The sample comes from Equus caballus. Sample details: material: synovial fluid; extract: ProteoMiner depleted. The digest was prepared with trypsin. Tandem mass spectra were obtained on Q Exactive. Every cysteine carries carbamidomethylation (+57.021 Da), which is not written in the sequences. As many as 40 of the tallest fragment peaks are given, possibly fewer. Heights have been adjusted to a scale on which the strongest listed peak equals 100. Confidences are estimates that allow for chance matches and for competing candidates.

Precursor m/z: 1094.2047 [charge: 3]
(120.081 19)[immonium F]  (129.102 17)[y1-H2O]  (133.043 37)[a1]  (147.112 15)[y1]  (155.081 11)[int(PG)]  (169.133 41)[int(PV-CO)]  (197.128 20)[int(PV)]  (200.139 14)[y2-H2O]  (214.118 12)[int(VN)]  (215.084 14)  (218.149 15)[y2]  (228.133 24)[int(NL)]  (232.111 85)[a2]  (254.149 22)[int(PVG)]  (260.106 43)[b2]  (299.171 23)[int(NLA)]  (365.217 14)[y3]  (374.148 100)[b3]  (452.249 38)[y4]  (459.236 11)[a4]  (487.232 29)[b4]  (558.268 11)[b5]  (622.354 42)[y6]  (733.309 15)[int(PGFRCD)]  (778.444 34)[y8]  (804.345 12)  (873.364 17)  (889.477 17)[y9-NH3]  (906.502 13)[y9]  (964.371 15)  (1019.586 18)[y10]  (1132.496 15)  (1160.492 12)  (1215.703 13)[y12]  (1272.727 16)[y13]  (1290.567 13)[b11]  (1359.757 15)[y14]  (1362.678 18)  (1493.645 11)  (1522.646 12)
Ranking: {"CVNLAPGFRCDACPVGFSGPVLQGVGISFAK": "99%"}
Elemental formula: C145H226N40O41S3
Theoretical neutral mass: 3279.5991 Da
Explained intensity: 86%
Backbone bonds with an ion: 16 of 30
Taxon: Equus caballus
Residues the ladder does not order: C1-V2, P6-D11, A12-F17, P20-V21, G24-V25, G26-I27